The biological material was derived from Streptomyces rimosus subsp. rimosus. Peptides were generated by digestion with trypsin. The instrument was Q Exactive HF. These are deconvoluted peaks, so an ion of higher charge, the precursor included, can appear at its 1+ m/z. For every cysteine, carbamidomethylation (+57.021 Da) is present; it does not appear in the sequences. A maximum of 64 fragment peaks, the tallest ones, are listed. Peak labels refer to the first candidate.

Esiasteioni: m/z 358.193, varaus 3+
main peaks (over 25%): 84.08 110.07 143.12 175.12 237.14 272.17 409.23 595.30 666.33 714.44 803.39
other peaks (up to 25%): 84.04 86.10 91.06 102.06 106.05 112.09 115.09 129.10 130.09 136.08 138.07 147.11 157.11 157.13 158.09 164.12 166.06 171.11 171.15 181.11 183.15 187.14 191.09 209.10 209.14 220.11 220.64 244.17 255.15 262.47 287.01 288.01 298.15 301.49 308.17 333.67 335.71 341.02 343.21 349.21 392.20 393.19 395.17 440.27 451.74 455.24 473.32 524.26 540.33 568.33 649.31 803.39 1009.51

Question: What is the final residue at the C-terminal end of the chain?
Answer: The residue is arginine (R).

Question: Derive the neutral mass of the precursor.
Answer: 1071.557 Da, i.e. (m/z − 1.00728) × 3.

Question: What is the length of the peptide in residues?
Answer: The peptide is 10 residues long.

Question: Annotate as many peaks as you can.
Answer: 175.12 y1; 272.17 y2; 409.23 y3; 524.26 y4; 595.30 y5; 298.15 y5^2+; 666.33 y6; 333.67 y6^2+; 803.39 y7; 451.74 y8^2+; 301.49 y8^3+; 171.11 b2; 157.11 y1-18; 158.09 y1-17; 255.15 y2-17; 392.20 y3-17; 649.31 y6-17; 393.19 y7-18^2+; 143.12 a2; 181.11 internal-HA-28; 209.10 internal-HA; 209.14 internal-VH-28; 237.14 internal-VH; 308.17 internal-VHA; 395.17 internal-HAAD; 110.07 immonium H; 112.09 immonium R-17

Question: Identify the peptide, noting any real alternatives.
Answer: AVVHAADHPR - confident, 99%